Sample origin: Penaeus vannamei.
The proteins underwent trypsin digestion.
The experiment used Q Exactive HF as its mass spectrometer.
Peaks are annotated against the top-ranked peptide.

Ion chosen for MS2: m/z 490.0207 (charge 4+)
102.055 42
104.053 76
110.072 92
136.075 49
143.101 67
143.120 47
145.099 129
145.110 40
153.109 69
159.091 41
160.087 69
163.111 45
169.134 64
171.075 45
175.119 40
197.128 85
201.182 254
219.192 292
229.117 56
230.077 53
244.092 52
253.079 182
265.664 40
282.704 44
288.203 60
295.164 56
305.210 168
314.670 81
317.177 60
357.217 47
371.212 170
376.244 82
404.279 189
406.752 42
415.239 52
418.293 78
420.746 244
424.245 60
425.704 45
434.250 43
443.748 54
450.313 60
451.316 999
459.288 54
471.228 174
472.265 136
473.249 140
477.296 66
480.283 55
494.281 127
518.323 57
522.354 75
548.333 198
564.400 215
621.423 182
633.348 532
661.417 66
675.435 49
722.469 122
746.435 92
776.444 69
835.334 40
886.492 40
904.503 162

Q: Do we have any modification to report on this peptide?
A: Yes, it has an iTRAQ 8-plex tag on the N-terminus and an iTRAQ 8-plex tag on K12.

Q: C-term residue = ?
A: The residue is lysine (K).

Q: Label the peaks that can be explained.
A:
- immonium E, 102.06
- immonium M, 104.05
- immonium H, 110.07
- cleaved tag, 305.21
- b3^2, 314.67
- b4^2, 371.21
- b5^2, 420.75
- b1, 434.25
- y1, 451.32
- b6^2, 494.28
- y2, 522.35

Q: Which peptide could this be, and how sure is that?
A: [iTRAQ8plex]-EHGLVFMETSAK[iTRAQ8plex] [99%]
Further peaks fit a co-eluting peptide: [iTRAQ8plex]-VNDLTGIK[iTRAQ8plex] (3+, m/z 489.97): b2 518.32, y2 564.40, y3 621.42, b3 633.35, y4 722.47, b4 746.44, b6 904.50